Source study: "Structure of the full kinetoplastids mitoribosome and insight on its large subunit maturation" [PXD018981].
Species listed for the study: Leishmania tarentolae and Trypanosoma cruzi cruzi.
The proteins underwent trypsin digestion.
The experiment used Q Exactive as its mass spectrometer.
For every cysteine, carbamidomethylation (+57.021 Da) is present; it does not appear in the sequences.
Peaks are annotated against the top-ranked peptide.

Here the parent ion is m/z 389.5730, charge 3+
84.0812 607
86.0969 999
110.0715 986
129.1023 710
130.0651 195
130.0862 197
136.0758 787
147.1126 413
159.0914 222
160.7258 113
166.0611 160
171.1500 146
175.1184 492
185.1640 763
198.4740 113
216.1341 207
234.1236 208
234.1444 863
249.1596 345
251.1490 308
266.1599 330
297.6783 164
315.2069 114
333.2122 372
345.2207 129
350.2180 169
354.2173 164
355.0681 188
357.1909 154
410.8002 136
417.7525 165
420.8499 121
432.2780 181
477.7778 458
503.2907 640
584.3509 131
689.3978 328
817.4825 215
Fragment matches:
  147.1126 y1 +K
  234.1444 y2 +S
  333.2122 y3 +V
  432.2780 y4 +V
  689.3978 y6 +WA
  477.7778 y8++ +HK
  350.2180 b3 +VLH
  417.7525 b7++
  129.1023 y1-H2O
  130.0862 y1-NH3
  216.1341 y2-H2O
  185.1640 a2
  251.1490 internal LH
  266.1599 internal HK
  357.1909 internal WAV
  84.0812 Imm-K-NH3
  86.0969 Imm-L/I
  110.0715 Imm-H
  159.0914 Imm-W
Peptide call: VLHKWAVVSK (prob. 0.99)
Modifications: none; Chemical formula: C56H91N15O12; Calculated monoisotopic mass: 1165.6972 Da; Intensity explained: 65%; Bonds covered: 7 of 9; Residues the ladder does not order: V1-L2, W5-A6